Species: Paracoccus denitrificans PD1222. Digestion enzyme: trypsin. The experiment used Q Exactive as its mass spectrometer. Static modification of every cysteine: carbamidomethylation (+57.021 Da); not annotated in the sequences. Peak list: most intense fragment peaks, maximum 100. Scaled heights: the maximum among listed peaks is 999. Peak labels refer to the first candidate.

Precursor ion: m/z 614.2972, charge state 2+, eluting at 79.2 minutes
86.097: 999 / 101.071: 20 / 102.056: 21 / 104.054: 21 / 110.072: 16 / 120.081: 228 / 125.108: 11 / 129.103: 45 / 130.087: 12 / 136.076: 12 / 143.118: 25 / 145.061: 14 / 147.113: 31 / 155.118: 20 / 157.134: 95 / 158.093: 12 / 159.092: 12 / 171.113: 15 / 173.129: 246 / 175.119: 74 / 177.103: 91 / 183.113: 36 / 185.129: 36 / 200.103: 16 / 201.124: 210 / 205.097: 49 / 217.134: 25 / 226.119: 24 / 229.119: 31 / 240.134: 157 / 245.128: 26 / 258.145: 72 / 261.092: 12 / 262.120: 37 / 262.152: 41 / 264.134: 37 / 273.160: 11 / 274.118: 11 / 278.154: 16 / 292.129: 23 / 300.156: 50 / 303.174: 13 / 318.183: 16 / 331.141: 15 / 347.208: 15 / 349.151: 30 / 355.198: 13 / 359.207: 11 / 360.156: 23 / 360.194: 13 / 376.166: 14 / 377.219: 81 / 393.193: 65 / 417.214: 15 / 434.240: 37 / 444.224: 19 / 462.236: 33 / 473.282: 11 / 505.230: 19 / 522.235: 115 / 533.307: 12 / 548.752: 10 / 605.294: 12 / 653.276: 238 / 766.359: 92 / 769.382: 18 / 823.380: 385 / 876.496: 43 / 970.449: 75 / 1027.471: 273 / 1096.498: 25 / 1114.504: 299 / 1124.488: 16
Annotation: 86.097 [L/I immonium]; 102.056 [E immonium]; 104.054 [M immonium]; 120.081 [F immonium]; 143.118 [int. GL-CO]; 145.061 [int. SG]; 158.093 [y1-NH3]; 171.113 [int. GL]; 173.129 [a2]; 175.119 [y1]; 177.103 [int. GF-CO]; 183.113 [b2-H2O]; 201.124 [b2]; 205.097 [int. GF]; 240.134 [b3-H2O]; 245.128 [y2-NH3]; 258.145 [b3]; 261.092 [int. ME]; 262.120 [int. GFG]; 262.152 [y2]; 274.118 [int. SGF-H2O]; 292.129 [int. SGF]; 318.183 [int. FGL]; 349.151 [int. SGFG]; 376.166 [y3-NH3]; 393.193 [y3]; 434.240 [a5]; 444.224 [b5-H2O]; 462.236 [b5]; 505.230 [y9-H2O²⁺]; 522.235 [y4]; 548.752 [y10-H2O²⁺]; 605.294 [precursor-H2O²⁺]; 653.276 [y5]; 766.359 [y6]; 823.380 [y7]; 970.449 [y8]; 1027.471 [y9]; 1096.498 [y10-H2O]; 1114.504 [y10]
Peptide matches:
1) ISGFGLMEMSR - 99%
Modified residues: none | Precursor mass error: +0.9 ppm | Explained intensity: 84% | Backbone bonds with an ion: 10 of 10 | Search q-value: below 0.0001 | Protein match: Ribonuclease E (rne, A1B6A5) | Taxon: Paracoccus denitrificans | Residues whose order the peaks leave open: none